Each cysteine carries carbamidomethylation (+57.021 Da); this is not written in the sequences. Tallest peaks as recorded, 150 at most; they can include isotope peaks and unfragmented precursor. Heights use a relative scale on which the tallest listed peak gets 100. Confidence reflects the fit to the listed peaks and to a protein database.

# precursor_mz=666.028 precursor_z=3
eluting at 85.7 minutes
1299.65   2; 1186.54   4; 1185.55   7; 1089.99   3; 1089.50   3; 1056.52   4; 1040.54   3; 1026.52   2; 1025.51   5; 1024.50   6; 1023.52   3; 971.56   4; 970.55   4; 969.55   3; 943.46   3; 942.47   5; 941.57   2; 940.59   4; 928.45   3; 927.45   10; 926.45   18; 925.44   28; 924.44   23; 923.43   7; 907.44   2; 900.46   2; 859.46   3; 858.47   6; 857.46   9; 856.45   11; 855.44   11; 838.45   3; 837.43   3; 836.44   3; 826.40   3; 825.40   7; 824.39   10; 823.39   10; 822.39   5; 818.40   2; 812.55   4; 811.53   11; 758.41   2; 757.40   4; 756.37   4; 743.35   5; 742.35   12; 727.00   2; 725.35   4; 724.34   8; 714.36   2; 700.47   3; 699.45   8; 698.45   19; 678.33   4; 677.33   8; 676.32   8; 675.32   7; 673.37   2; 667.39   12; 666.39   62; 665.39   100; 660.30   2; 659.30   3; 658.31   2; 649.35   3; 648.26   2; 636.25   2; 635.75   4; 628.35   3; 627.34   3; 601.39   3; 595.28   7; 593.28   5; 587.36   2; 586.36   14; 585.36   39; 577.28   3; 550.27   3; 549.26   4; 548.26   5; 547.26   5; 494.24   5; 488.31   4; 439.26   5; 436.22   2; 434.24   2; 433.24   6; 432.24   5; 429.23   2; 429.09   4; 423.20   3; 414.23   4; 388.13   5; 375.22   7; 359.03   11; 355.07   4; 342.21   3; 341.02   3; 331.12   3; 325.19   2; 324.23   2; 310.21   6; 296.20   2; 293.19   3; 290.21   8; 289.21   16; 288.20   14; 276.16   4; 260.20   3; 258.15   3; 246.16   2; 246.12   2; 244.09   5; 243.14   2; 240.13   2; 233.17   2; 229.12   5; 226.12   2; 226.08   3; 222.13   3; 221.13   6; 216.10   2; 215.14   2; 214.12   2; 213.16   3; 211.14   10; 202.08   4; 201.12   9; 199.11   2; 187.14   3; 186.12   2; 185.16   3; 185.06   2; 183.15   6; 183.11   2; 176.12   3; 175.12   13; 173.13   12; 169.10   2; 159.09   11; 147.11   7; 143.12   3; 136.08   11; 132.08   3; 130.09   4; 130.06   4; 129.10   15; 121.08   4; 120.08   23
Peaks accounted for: [(147.11, "y1 +K"), (276.16, "y2 +E"), (375.22, "y3 +V"), (488.31, "y4 +L"), (585.36, "y5 +P"), (293.19, "y5^2+"), (698.45, "y6 +L"), (811.53, "y7 +L"), (940.59, "y8 +E"), (423.20, "b4"), (494.24, "b5 +A"), (595.28, "b6 +T"), (742.35, "b7 +F"), (855.44, "b8 +L"), (942.47, "b9 +S"), (1056.52, "b10 +N"), (1185.55, "b11 +E"), (593.28, "b11^2+"), (129.10, "y1-H2O"), (130.09, "y1-NH3"), (577.28, "b6-H2O"), (724.34, "b7-H2O"), (837.43, "b8-H2O"), (924.44, "b9-H2O"), (258.15, "a3"), (714.36, "a7"), (310.21, "int PLV"), (324.23, "int LLP"), (331.12, "int SNE"), (342.21, "int LVE"), (439.26, "int PLVE"), (120.08, "Imm-F"), (121.08, "Imm-F isotope"), (586.36, "y5 isotope"), (587.36, "y5 2nd isotope"), (699.45, "y6 isotope"), (725.35, "b7-H2O isotope"), (743.35, "b7 isotope"), (856.45, "b8 isotope"), (857.46, "b8 2nd isotope"), (858.47, "b8 3rd isotope")]
Peptide call: VDAHATFLSNELLPLVEK
Chance of being right: 99%
Explained intensity: 32%
Bond coverage: 14 of 17

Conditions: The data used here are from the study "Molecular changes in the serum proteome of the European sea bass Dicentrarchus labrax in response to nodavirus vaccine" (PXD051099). Sample origin: Dicentrarchus labrax. Conditions of this sample: material: blood serum. Protein cleavage by trypsin. The instrument in this experiment was Orbitrap Exploris 480.